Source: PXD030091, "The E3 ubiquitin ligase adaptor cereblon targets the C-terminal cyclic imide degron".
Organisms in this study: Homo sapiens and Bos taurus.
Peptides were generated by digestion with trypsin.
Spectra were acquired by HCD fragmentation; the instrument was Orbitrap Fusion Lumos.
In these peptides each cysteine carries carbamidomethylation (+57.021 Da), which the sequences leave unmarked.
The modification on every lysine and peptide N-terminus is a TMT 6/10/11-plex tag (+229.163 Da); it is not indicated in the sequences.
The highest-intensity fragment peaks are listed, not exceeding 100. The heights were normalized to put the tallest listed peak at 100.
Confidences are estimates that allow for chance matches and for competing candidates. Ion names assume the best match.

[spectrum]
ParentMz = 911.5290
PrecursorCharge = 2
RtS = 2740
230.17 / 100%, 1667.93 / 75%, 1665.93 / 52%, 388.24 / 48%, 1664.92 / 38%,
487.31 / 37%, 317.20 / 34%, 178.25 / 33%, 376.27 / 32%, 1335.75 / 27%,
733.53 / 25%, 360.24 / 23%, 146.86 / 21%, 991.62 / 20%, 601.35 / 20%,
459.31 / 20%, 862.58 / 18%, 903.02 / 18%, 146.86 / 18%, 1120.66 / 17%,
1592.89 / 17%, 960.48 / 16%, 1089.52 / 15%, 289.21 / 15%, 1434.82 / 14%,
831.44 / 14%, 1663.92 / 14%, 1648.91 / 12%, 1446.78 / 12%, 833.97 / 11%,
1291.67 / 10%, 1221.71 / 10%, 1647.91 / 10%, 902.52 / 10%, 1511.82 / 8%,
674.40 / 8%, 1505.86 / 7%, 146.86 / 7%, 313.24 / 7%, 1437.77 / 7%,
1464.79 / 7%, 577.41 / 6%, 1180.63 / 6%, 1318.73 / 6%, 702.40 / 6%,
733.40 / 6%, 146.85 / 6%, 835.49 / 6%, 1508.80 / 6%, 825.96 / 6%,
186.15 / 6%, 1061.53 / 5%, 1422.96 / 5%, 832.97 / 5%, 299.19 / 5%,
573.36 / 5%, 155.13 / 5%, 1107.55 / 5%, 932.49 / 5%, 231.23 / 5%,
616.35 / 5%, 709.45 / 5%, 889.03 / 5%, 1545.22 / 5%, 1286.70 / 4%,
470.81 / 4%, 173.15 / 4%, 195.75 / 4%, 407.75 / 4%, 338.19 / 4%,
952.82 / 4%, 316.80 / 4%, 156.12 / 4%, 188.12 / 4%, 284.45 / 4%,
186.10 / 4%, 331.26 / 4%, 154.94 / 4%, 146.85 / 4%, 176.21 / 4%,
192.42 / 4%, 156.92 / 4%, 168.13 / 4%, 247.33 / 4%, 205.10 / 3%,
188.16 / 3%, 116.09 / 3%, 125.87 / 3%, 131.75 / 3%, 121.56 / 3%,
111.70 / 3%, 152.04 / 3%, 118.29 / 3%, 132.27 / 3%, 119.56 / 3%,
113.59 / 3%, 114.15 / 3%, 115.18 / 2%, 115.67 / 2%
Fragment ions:
230.17,tag ion
289.21,a1
317.20,b1
360.24,a2
376.27,y1
388.24,b2
459.31,a3
487.31,b3
573.36,a4
601.35,b4
616.35,internal EEK
674.40,a5
702.40,b5
733.53,y2
831.44,b6
862.58,y3
902.52,precursor-H2O++
903.02,precursor-NH3++
932.49,a7
960.48,b7
991.62,y4
1061.53,a8
1089.52,b8
1120.66,y5
1221.71,y6
1318.73,y7-NH3
1335.75,y7
1434.82,y8
1446.78,b9
1505.86,y9
Possible identities:
- SAVNTEEEKK (99%)
Theoretical neutral mass: 1821.0452 Da
Bonds covered: 9 of 9
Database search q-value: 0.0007
Organism: Homo sapiens
Residues the ladder does not order: none